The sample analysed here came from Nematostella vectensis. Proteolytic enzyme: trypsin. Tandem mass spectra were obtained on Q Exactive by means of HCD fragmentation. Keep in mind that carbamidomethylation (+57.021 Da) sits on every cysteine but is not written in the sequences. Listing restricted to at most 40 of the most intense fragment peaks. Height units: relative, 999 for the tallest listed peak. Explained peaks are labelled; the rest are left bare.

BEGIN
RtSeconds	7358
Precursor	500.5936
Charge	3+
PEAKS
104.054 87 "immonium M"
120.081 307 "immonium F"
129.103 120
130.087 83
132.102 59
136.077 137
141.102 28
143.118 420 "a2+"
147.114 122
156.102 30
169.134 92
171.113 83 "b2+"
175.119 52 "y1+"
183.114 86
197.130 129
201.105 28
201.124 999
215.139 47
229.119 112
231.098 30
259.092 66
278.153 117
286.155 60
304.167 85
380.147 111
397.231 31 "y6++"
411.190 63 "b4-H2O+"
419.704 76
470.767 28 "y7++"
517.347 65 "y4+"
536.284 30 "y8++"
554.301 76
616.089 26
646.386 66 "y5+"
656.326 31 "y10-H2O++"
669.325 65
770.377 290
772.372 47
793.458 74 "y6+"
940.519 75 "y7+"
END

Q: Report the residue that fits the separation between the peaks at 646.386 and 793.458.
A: The gap equals 147.072 and corresponds to phenylalanine (F), which has a residue mass of 147.068.

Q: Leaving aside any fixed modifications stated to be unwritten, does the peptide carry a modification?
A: The answer is no.

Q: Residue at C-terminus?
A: Arginine, R.

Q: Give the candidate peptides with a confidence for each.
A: GIEEMFFELTKR
ID confidence: confident, 99%

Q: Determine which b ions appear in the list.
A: b2.